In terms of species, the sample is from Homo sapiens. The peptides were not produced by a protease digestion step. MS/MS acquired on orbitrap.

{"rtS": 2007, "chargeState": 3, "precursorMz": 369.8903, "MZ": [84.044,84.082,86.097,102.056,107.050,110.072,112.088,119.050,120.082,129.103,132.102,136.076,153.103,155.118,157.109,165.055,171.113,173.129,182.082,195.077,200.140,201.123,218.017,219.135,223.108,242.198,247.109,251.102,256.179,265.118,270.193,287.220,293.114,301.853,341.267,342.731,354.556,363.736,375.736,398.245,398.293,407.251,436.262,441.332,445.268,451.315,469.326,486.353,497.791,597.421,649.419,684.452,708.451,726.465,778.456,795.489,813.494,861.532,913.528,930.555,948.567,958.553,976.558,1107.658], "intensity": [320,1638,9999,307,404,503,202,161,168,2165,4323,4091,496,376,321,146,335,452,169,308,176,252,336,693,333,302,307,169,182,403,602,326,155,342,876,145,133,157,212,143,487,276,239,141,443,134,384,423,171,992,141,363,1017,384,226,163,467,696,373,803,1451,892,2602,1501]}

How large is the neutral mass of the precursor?
Neutral mass: 1106.649 Da; formula: (m/z − 1.00728) × 3.

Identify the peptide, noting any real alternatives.
RLKAKEYSL
Match probability: 0.99
Other contenders: -

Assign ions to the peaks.
  132.10 y1 +L
  219.14 y2 +S
  270.19 b2 +RL
  469.33 b4 +KA
  597.42 b5 +K
  726.47 b6 +E
  363.74 b6++
  445.27 b7++ +Y
  976.56 b8 +S
  201.12 y2-H2O
  451.32 b4-H2O
  708.45 b6-H2O
  436.26 b7-H2O++
  958.55 b8-H2O
  242.20 a2
  441.33 a4
  948.57 a8
  1107.66 precursor
  200.14 int. KA
  223.11 int. YS-CO
  251.10 int. YS
  265.12 int. EY-CO
  293.11 int. EY
  84.04 imm E-H2O
  84.08 imm K-NH3
  86.10 imm L/I
  102.06 imm E
  112.09 imm R-NH3
  136.08 imm Y

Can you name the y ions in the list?
y1 and y2.